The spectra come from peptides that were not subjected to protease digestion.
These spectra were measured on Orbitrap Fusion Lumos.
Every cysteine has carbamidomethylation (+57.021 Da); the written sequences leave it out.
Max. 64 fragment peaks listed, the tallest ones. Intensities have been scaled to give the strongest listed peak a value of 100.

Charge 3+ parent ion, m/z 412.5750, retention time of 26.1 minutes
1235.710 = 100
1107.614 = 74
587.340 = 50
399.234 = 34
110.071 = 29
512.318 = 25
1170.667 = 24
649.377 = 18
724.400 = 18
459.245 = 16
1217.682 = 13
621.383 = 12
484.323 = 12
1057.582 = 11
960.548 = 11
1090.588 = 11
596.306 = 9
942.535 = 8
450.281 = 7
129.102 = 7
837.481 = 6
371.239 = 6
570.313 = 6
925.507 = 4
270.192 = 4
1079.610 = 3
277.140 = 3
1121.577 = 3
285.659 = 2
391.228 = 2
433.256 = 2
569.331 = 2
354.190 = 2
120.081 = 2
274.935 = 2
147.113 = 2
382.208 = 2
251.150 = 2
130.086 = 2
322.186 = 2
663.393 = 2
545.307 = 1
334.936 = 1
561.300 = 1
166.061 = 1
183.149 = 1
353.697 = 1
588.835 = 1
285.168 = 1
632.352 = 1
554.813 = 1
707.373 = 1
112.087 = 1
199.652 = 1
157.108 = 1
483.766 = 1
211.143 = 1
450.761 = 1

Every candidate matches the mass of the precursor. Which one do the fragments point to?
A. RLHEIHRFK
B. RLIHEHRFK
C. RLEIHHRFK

Option C. Count the b and y ions that match: 9 for A, 9 for B and 13 for C.

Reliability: very strong
Identified fragments:
110.071  imm(H)
112.087  imm(R-NH3)
120.081  imm(F)
129.102  y1-H2O
130.086  y1-NH3
147.113  y1
251.150  int IH
270.192  b2
285.659  y4-NH3²⁺
354.190  y5-NH3²⁺
371.239  a3
382.208  b3-NH3
399.234  b3
433.256  y3-NH3
450.281  y3
483.766  y7²⁺
484.323  a4
512.318  b4
545.307  b8²⁺
569.331  y4-H2O
570.313  y4-NH3
587.340  y4
621.383  a5
632.352  b5-NH3
649.377  b5
707.373  y5-NH3
724.400  y5
837.481  y6
925.507  b7-NH3
942.535  b7
1079.610  y8
1235.710  precursor